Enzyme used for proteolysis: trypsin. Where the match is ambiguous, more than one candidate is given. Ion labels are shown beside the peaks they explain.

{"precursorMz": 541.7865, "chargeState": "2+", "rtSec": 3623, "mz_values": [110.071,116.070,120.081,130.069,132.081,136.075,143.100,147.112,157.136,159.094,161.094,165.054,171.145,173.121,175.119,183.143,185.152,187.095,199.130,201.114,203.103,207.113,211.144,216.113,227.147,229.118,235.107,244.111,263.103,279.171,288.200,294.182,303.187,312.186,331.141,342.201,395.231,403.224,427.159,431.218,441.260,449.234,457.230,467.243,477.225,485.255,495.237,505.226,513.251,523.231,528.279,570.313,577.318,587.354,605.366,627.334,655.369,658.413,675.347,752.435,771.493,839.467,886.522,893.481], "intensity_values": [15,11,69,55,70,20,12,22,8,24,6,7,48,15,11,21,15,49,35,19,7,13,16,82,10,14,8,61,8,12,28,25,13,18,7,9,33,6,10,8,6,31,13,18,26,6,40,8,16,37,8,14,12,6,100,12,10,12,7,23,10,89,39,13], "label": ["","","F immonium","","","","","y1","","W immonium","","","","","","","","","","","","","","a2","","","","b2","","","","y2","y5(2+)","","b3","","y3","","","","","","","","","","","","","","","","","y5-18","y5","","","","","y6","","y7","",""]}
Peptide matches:
1) GWSFPLTFK (confident)
Mods: none
Monoisotopic mass: 1081.5597 Da
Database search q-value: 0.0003
Order not shown by the fragments: G1-W2, P5-L6